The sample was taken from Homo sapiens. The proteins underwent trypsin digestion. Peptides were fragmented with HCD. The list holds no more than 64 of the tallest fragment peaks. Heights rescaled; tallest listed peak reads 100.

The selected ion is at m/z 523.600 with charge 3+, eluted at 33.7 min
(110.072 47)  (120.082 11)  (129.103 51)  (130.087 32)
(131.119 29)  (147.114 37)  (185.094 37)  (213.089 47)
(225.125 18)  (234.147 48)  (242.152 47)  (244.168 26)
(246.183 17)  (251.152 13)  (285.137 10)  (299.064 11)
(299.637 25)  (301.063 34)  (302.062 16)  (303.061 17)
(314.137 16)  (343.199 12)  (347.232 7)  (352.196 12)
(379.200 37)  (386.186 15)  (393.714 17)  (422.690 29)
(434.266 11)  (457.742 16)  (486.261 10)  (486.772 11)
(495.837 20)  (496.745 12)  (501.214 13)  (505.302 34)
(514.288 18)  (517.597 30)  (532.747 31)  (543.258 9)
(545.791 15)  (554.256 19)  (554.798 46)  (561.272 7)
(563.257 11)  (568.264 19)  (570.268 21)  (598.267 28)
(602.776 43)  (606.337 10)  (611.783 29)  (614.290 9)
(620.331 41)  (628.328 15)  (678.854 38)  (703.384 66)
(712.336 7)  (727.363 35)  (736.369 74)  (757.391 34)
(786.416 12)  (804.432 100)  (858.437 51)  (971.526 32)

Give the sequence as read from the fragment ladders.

Precursor m/z 523.600 at 3+ works out to 1567.778 Da neutral mass.

We read the y series from the C-terminus, starting from water plus a proton (19.018):
y1 147.114: +128.096 = K
y2 234.147: +87.033 = S
y3 347.232: +113.085 = L/I
y4 434.266: +87.034 = S
y5 505.302: +71.036 = A
y6 620.331: +115.029 = D
y7 757.391: +137.060 = H
y8 858.437: +101.046 = T
y9 971.526: +113.089 = L/I
The gap from the last y ion to the whole peptide (MH+) is 597.26, which corresponds to a gap of unknown composition

We read the b series from the N-terminus, starting from a proton (1.007):
b2 213.089: +212.082 = a gap consistent with D + P
b3 314.137: +101.048 = T
b5 598.267: +284.130 = a gap consistent with F + H

Sequence with mass gaps: [212.082 Da]T[284.130 Da]LTHDASLSK. L = Leu or Ile.

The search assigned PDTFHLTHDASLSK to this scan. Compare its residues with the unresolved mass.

- PD: calculated 212.080, observed 212.082
- FH: calculated 284.127, observed 284.130
The whole peptide comes to 1567.763 Da, against 1567.778 measured.

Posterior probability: 0.99
Explained peaks:
147.114	y(1)
234.147	y(2)
347.232	y(3)
434.266	y(4)
505.302	y(5)
620.331	y(6)
757.391	y(7)
379.200	y(7)++
858.437	y(8)
971.526	y(9)
486.261	y(9)++
554.798	y(10)++
628.328	y(11)++
678.854	y(12)++
736.369	y(13)++
213.089	b(2)
314.137	b(3)
598.267	b(5)
299.637	b(5)++
532.747	b(9)++
568.264	b(10)++
611.783	b(11)++
129.103	y(1)-H2O
130.087	y(1)-NH3
545.791	y(10)-H2O++
727.363	y(13)-H2O++
602.776	b(11)-H2O++
185.094	a(2)
570.268	a(5)
517.597	precursor-H2O+++
251.152	internal HL
285.137	internal FH
386.186	internal TFH
501.214	internal DTFH
110.072	imm. H
120.082	imm. F